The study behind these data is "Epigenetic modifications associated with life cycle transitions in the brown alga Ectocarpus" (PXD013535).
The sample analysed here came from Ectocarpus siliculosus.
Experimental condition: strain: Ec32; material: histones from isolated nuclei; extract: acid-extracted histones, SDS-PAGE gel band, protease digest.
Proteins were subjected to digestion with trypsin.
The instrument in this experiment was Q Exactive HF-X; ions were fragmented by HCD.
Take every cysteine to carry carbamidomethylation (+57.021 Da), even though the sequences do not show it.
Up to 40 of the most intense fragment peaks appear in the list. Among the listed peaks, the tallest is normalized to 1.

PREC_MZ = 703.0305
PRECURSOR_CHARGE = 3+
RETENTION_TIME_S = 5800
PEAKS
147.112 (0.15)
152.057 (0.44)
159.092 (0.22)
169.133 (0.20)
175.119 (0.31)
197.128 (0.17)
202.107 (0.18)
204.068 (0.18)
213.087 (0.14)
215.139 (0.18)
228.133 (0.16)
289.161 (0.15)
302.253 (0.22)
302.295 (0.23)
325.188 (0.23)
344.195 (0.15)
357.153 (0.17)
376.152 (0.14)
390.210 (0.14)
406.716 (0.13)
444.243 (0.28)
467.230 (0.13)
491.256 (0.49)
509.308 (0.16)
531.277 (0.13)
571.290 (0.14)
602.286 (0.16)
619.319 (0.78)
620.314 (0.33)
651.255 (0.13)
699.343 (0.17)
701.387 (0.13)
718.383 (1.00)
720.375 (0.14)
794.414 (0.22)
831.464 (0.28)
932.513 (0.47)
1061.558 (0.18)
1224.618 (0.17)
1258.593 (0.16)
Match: WSTPVQIAYETLVQTTNR (0.99)
Elemental formula: C94H147N25O30
Mass error: -2.3 ppm
Share of listed intensity explained: 66%
Bonds covered: 12 of 17
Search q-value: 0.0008
Protein: Uncharacterized protein (Esi_0223_0035, D7FRY6)
Position in protein: 171-188
Protein's organism: Ectocarpus siliculosus
Neutral mass: 2106.070 Da
Residues the ladder does not order: W1-V5, I7-A8
Peak identities:
  159.092 immonium W
  169.133 int. PV-CO
  175.119 y_1
  197.128 int. PV
  215.139 int. TL
  228.133 int. VQ
  289.161 y_2
  325.188 int. PVQ
  357.153 b_3-H2O
  390.210 y_3
  491.256 y_4
  509.308 int. PVQIA
  531.277 y_9^2
  571.290 b_5
  602.286 y_5-NH3
  619.319 y_5
  699.343 b_6
  718.383 y_6
  794.414 b_7-H2O
  831.464 y_7
  932.513 y_8
  1061.558 y_9
  1224.618 y_10